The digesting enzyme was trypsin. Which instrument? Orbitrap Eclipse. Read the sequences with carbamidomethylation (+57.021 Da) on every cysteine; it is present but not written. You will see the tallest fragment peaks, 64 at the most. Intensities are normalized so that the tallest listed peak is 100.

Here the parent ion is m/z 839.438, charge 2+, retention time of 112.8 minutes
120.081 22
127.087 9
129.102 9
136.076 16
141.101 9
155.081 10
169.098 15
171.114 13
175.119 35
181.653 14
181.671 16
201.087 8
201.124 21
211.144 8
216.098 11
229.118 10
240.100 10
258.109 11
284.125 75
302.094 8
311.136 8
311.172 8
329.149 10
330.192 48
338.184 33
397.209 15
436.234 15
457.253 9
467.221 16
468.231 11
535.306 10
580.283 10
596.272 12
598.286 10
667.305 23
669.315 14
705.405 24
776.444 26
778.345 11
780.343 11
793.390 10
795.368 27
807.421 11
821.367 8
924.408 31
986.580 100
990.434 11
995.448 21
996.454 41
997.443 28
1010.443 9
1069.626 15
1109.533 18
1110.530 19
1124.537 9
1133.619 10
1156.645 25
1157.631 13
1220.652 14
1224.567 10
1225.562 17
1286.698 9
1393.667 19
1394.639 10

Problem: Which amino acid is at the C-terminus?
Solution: Arginine [R].

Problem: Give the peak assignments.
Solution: 120.081 is F immonium, 175.119 is y1, 201.124 is b2, 311.172 is b3-H2O, 436.234 is y3, 535.306 is y4, 705.405 is y6, 776.444 is y7, 986.580 is y9, 1069.626 is y10-CH4SO, 1133.619 is y10, 1156.645 is y11-CH4SO, 1220.652 is y11

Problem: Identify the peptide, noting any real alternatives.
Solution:
  LSQESM(ox)PLAGLVFNR | 99%

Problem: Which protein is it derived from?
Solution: ATPase BagB (bagB, I6Y498), residues 270 to 284.

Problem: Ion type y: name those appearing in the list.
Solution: y1, y3, y4, y6, y7, y9, y10 and y11.

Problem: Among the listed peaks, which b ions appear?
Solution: b2.

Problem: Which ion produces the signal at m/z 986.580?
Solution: Peak m/z 986.580 -> y9: the last 9 residues (PLAGLVFNR), charge 1+.